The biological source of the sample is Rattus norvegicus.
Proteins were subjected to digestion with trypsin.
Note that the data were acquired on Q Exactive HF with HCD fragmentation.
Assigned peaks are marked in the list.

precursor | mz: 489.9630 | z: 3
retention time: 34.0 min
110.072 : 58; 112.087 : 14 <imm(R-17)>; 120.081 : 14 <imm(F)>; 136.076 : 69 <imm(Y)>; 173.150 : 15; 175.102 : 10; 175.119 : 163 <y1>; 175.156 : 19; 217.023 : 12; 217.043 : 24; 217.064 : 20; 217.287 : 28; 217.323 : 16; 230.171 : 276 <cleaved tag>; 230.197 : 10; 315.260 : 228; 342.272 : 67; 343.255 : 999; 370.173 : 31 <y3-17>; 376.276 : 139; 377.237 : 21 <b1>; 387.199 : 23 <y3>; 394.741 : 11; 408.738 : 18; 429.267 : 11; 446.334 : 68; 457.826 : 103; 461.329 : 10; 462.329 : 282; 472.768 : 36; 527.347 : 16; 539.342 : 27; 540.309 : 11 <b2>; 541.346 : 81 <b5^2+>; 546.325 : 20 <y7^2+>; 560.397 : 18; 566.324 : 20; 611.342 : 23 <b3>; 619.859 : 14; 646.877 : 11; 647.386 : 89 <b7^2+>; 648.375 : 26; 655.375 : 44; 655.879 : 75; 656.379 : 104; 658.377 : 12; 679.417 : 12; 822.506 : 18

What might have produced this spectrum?
[+229.1629]-FYALK[+229.1629]PDR - 0.99

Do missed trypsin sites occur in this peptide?
None present.

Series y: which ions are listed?
y1, y3 and y7.